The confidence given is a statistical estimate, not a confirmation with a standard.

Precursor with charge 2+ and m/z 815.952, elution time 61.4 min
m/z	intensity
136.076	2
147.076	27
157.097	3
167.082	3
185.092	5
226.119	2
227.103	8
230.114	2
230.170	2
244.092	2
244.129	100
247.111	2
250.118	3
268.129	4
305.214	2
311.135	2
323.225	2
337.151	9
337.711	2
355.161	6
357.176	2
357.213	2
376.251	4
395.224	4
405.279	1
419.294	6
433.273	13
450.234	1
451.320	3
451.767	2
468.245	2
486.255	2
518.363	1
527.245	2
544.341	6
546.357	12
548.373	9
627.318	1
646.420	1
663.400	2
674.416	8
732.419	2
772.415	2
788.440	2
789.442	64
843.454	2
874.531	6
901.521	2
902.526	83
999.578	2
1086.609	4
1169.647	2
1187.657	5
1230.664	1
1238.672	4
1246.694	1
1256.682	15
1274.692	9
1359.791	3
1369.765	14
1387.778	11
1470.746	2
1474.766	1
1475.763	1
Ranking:
1. (tmtpro)-QIQDLPSTSLPQ, probability 99%
Mods: a TMTpro tag on the N-terminus; Chemical formula: C65[13C]7H120N16[15N]2O24; Explained intensity: 81%; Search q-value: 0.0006; Protein: Choline/ethanolamine kinase (Chkb, O55229); Residues: 198-209; Observed mass: 1629.889 Da; Residues the ladder does not order: none
Annotation:
147.08 y1
157.10 PS-CO internal
167.08 PS-H2O internal
185.09 PS internal
226.12 y2-H2O
227.10 y2-NH3
244.09 QD internal
244.13 y2
305.21 tag ion
357.18 IQD internal
357.21 y3
405.28 a1
433.27 b1
486.26 PSTSL internal
518.36 a2
546.36 b2
646.42 a3
674.42 b3
772.42 b4-NH3
789.44 b4
874.53 a5
902.53 b5
999.58 b6
1086.61 b7
1169.65 b8-H2O
1187.66 b8
1246.69 a9
1256.68 b9-H2O
1274.69 b9
1369.77 b10-H2O
1387.78 b10

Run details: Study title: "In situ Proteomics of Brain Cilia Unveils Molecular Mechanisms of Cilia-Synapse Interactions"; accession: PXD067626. Sample from Mus musculus. Sample details: extract: streptavidin-enriched biotinylated proteins; fraction: fraction 4. The peptides come from proteins digested with trypsin. Frag. method: HCD.